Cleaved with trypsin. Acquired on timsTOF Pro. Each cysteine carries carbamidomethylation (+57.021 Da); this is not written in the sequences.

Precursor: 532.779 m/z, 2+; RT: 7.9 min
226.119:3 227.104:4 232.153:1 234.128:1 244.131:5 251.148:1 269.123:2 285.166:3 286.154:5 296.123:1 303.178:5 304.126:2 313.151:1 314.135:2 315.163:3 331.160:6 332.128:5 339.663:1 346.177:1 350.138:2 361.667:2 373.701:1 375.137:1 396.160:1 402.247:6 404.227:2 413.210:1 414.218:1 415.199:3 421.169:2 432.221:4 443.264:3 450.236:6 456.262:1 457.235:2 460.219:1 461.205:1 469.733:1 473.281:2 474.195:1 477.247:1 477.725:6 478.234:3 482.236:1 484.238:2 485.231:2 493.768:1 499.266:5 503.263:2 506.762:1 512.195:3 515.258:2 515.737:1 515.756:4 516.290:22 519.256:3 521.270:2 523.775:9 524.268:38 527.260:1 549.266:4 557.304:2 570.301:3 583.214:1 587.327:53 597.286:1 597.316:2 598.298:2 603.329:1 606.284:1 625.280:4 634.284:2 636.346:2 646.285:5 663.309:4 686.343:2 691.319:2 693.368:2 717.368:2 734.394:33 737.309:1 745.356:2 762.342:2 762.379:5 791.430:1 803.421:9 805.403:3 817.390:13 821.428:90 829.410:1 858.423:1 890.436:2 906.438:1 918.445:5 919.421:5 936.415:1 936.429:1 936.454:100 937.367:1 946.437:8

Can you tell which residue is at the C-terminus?
Arginine [R].

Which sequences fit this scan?
KDSFANVQR
Conf.: 0.99

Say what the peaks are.
936.454 -> y8 | 821.428 -> y7 | 587.327 -> y5 | 524.268 -> precursor-NH3^2 | 734.394 -> y6 | 516.290 -> y4 | 803.421 -> y7-H2O | 523.775 -> precursor-H2O^2 | 402.247 -> y3 | 450.236 -> a4 | 331.160 -> b3 | 918.445 -> y8-H2O | 244.131 -> b2 | 646.285 -> b6-NH3 | 499.266 -> y4-NH3 | 286.154 -> y2-NH3 | 303.178 -> y2 | 919.421 -> y8-NH3 | 762.379 -> b7 | 227.104 -> b2-NH3 | 549.266 -> b5 | 663.309 -> b6 | 570.301 -> y5-NH3 | 226.119 -> b2-H2O | 285.166 -> y2-H2O | 478.234 -> b4 | 717.368 -> y6-NH3 | 745.356 -> b7-NH3 | 350.138 -> int. DSF | 521.270 -> a5 | 421.169 -> int. DSFA | 314.135 -> b3-NH3 | 890.436 -> b8 | 313.151 -> b3-H2O | 460.219 -> b4-H2O | 461.205 -> b4-NH3